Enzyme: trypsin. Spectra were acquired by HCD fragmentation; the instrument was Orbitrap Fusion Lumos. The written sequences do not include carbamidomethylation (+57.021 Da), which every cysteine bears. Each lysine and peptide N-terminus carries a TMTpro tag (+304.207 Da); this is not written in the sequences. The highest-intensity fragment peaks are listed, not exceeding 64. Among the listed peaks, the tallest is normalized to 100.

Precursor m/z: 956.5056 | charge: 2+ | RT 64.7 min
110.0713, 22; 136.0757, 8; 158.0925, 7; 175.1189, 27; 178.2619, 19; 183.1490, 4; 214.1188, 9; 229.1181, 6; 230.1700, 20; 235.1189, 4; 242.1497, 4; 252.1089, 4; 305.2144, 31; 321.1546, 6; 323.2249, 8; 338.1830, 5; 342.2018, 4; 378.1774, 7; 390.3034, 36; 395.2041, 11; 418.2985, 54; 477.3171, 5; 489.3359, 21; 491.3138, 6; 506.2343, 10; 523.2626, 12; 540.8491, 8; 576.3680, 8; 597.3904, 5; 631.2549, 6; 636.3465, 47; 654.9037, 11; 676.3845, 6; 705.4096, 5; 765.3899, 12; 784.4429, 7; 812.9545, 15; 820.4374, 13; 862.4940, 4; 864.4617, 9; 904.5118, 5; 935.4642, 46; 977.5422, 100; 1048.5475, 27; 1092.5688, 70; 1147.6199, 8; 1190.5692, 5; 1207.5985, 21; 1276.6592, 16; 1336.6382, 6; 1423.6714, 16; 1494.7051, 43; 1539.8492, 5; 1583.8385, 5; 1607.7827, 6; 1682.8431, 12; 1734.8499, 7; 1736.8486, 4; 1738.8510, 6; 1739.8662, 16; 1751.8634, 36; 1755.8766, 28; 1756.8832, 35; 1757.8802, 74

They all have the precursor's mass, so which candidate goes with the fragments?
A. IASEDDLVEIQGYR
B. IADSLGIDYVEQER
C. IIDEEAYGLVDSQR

A
Matched b and y ion counts: 22 for A, 5 for B and 4 for C.

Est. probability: 0.99
Interpreted peaks: 977.5422 [y8] | 1092.5688 [y9] | 418.2985 [b1] | 636.3465 [y5] | 935.4642 [b6] | 1494.7051 [y13] | 390.3034 [a1] | 305.2144 [tag ion] | 1048.5475 [b7] | 175.1189 [y1] | 1207.5985 [y10] | 489.3359 [b2] | 1423.6714 [y12] | 1276.6592 [b9] | 820.4374 [b5] | 523.2626 [y4] | 765.3899 [y6] | 395.2041 [y3] | 506.2343 [y4-NH3] | 864.4617 [y7] | 136.0757 [imm. Y] | 576.3680 [b3] | 1147.6199 [b8] | 158.0925 [y1-NH3] | 378.1774 [y3-NH3] | 1336.6382 [y11] | 321.1546 [y2-NH3] | 229.1181 [internal DL] | 338.1830 [y2] | 705.4096 [b4] | 1190.5692 [y10-NH3] | 242.1497 [internal IQ] | 342.2018 [internal LVE]